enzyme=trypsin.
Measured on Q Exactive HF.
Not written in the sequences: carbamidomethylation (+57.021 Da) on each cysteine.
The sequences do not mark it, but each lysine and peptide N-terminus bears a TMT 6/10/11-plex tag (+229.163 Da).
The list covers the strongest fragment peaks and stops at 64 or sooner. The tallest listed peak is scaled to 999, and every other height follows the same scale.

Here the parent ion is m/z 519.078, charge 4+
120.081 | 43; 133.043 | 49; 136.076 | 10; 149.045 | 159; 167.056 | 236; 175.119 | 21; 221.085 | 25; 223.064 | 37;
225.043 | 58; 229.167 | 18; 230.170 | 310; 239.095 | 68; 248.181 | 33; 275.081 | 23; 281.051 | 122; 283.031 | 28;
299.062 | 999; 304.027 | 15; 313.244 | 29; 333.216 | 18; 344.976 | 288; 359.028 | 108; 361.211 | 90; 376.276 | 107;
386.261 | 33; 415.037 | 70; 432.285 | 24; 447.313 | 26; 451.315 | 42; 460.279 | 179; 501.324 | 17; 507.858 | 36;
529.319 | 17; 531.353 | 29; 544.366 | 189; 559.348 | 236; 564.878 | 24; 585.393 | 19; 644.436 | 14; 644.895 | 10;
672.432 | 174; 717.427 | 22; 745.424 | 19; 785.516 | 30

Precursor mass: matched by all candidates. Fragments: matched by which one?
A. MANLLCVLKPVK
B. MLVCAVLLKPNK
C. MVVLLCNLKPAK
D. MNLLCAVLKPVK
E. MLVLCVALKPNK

C. Totals of matched b and y ions: 2 for A, 2 for B, 12 for C, 2 for D and 3 for E.

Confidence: 0.99
Labelled peaks:
intact tag 230.170
b3 559.348
y3 544.366
b2 460.279
b4 672.432
y1 376.276
b1 361.211
imm C(cam) 133.043
y4^2+ 451.315
y5^2+ 507.858
b5 785.516
a3 531.353
y2 447.313
y6^2+ 564.878
a2 432.285
int CNLK 745.424
int NLK 585.393
a1 333.216
a4 644.436
y7^2+ 644.895